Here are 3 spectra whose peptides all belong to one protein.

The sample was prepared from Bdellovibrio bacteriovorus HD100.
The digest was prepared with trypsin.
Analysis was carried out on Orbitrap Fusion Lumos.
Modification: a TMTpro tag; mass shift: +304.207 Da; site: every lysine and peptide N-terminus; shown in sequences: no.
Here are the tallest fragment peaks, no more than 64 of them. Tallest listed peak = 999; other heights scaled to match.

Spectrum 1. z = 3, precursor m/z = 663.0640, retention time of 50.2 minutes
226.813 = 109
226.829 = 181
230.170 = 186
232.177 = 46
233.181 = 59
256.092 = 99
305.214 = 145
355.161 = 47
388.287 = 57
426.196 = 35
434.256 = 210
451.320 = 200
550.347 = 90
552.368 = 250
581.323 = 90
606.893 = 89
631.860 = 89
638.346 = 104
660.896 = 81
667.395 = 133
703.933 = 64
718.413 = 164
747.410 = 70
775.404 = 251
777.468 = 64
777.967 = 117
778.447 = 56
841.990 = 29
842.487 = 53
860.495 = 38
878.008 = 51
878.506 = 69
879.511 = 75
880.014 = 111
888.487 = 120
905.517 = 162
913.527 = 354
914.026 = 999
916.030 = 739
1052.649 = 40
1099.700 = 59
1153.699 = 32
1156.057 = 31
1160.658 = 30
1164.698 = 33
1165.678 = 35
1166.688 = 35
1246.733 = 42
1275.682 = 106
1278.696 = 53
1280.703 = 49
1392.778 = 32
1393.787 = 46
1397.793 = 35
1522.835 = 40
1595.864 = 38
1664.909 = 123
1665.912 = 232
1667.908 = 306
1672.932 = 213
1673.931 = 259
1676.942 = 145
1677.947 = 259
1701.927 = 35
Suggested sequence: EFGHIKDTK
Confidence in the match: very high, 99%
Interpreted peaks: 451.320 = y1, 552.368 = y2, 667.395 = y3, 1099.700 = y4, 550.347 = y4²⁺, 606.893 = y5²⁺, 703.933 = y7²⁺, 777.468 = y8²⁺, 434.256 = b1, 581.323 = b2, 638.346 = b3, 775.404 = b4, 888.487 = b5, 660.896 = b6²⁺, 718.413 = b7²⁺, 747.410 = a4, 860.495 = a5, 305.214 = tag ion, 777.967 = y8²⁺ 13C

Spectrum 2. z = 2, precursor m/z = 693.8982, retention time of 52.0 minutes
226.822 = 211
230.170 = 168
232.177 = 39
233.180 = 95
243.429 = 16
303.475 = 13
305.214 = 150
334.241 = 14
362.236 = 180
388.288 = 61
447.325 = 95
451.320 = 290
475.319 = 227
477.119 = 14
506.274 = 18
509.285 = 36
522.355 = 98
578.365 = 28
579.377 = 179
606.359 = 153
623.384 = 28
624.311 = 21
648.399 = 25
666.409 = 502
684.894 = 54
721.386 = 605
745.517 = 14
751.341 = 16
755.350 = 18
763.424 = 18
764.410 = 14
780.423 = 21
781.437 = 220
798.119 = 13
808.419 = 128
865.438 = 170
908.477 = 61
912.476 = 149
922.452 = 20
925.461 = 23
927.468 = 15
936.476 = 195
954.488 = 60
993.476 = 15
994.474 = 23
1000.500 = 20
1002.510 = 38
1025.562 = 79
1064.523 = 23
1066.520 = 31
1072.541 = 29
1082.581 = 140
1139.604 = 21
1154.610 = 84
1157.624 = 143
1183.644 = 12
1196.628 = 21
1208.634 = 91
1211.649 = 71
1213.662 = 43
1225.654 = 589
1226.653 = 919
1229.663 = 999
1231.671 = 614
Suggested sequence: GLMDSGAK
Confidence in the match: very high, 99%
Interpreted peaks: 451.320 = y1, 522.355 = y2, 579.377 = y3, 666.409 = y4, 781.437 = y5, 912.476 = y6, 1025.562 = y7, 362.236 = b1, 475.319 = b2, 606.359 = b3, 721.386 = b4, 808.419 = b5, 865.438 = b6, 936.476 = b7, 648.399 = y4-H2O, 763.424 = y5-H2O, 764.410 = y5-NH3, 334.241 = a1, 447.325 = a2, 578.365 = a3, 780.423 = a5, 908.477 = a7, 684.894 = precursor-H2O²⁺, 305.214 = tag ion

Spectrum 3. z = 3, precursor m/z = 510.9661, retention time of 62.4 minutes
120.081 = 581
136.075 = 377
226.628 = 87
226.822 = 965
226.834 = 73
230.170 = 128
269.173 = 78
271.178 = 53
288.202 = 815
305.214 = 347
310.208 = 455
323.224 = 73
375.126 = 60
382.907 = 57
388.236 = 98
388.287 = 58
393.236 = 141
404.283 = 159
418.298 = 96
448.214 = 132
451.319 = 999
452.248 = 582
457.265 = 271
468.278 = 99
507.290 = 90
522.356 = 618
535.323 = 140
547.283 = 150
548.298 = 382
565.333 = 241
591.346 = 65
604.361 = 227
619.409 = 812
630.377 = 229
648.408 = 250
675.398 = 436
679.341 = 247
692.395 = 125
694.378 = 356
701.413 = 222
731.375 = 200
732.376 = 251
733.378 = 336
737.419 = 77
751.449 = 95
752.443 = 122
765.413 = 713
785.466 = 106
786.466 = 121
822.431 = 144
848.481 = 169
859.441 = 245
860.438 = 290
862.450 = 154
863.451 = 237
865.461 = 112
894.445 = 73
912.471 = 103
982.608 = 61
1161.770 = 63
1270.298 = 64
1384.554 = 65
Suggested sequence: M[Oxidation]IEAFPAK
Confidence in the match: very high, 99%
Interpreted peaks: 451.319 = y1, 522.356 = y2, 619.409 = y3, 310.208 = y3²⁺, 452.248 = b1, 565.333 = b2, 694.378 = b3, 765.413 = b4, 912.471 = b5, 630.377 = b3-CH4SO, 701.413 = b4-CH4SO, 848.481 = b5-CH4SO, 737.419 = a4, 120.081 = imm(F), 305.214 = tag ion

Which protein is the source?
Pmm protein (pmm, Q6MRQ8).

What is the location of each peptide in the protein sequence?
GLMDSGAK (67-74), EFGHIKDTK (162-170), MIEAFPAK (388-395).

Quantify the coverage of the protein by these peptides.
Covered: 25 of 455 residues = 5%.